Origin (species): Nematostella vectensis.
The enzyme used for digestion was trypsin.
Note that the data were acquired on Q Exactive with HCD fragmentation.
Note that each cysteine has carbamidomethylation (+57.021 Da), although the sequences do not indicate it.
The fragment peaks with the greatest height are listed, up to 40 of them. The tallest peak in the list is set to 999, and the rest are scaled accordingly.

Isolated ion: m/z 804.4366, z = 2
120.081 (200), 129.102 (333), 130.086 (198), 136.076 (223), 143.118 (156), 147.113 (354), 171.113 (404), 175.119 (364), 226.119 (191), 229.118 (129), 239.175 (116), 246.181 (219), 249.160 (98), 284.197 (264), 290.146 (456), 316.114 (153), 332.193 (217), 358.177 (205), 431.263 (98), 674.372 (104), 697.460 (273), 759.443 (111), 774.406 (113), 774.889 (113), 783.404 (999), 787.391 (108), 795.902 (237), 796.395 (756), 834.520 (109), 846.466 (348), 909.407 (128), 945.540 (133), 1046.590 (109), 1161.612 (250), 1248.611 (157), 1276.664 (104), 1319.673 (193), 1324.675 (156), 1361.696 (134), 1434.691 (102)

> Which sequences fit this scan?
VALYDTVSSQLVNAK
P(correct): 0.99

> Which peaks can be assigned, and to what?
129.10 (y1-H2O), 130.09 (y1-NH3), 136.08 (imm Y), 143.12 (a2), 147.11 (y1), 171.11 (b2), 284.20 (b3), 332.19 (y3), 431.26 (y4), 759.44 (y7), 846.47 (y8), 945.54 (y9), 1046.59 (y10), 1161.61 (y11), 1276.66 (b12), 1324.68 (y12)

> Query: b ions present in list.
b2, b3 and b12.

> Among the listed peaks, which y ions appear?
y1, y3, y4, y7, y8, y9, y10, y11 and y12.